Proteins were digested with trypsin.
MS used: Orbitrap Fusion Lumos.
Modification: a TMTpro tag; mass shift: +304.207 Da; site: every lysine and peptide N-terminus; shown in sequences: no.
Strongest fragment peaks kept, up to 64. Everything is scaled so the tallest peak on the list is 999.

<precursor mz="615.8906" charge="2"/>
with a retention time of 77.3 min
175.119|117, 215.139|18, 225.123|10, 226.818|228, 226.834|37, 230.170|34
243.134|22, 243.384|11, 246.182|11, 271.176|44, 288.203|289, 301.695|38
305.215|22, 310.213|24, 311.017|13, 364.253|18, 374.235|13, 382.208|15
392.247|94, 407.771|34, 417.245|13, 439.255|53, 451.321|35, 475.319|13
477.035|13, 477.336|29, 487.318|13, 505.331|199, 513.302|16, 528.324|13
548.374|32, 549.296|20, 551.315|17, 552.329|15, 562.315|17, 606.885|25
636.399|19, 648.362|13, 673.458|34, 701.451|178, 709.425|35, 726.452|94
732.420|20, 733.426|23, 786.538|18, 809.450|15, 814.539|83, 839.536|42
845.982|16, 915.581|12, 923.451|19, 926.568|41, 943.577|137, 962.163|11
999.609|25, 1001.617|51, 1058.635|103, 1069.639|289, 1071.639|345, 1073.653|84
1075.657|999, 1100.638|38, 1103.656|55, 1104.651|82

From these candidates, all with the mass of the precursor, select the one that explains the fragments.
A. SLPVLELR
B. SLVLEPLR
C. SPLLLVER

A

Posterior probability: 0.99
Peak annotations: 175.119: y1; 271.176: y2-NH3; 288.203: y2; 305.215: whole tag; 310.213: LPV internal; 364.253: a1; 392.247: b1; 417.245: y3; 439.255: PVLE internal; 477.336: a2; 487.318: b2-H2O; 505.331: b2; 513.302: y4-NH3; 606.885: parent-H2O^2+; 673.458: a4; 701.451: b4; 709.425: y6-NH3; 726.452: y6; 786.538: a5; 814.539: b5; 839.536: y7; 915.581: a6; 943.577: b6